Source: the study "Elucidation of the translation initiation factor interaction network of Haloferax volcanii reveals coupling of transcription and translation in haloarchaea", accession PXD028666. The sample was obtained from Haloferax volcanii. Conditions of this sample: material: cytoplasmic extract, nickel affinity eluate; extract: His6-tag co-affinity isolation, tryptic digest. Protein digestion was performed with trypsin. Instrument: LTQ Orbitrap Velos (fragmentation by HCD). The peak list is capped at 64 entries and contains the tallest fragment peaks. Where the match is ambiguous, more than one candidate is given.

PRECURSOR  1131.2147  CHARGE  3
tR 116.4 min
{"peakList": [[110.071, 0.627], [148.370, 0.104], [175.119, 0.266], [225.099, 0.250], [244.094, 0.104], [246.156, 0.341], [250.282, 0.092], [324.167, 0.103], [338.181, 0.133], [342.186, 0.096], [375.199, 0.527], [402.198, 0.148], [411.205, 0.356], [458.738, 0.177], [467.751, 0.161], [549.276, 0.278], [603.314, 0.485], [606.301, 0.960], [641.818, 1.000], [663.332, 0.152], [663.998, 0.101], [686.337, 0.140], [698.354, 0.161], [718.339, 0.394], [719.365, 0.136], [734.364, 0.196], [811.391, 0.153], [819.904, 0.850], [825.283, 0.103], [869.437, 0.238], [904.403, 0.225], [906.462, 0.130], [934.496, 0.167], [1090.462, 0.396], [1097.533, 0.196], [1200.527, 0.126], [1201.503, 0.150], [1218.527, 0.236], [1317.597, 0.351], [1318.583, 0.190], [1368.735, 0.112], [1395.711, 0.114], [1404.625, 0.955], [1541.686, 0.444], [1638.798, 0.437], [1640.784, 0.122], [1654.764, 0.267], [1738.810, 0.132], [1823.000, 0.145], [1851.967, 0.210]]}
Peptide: RANPSHASLYNALQDVLHSVQGEADDLDEAR
Confidence in the match: 0.99
Could also be: none
Monoisotopic mass: 3390.6189 Da | Mass error: +1.0 ppm | Bonds covered: 22 of 30 | Order taken from the database: R1-N3, P4-H6, Q14-D15, G22-E23, A24-D25, L27-D28
Peaks accounted for: imm. H 110.071 | y1 175.119 | internal SH 225.099 | internal QD 244.094 | y2 246.156 | internal HSV 324.167 | internal LHS 338.181 | b3 342.186 | y3 375.199 | b8-H2O++ 402.198 | b8++ 411.205 | b9-H2O++ 458.738 | b9++ 467.751 | b10++ 549.276 | y5 603.314 | b11++ 606.301 | b12++ 641.818 | b6 663.332 | b13++ 698.354 | y6 718.339 | b7 734.364 | b15-NH3++ 811.391 | b15++ 819.904 | b16++ 869.437 | y8 904.403 | b9 934.496 | y10 1090.462 | y11-H2O 1200.527 | y11-NH3 1201.503 | y11 1218.527 | y12 1317.597 | b13 1395.711 | y13 1404.625 | y14 1541.686 | b15 1638.798 | y15 1654.764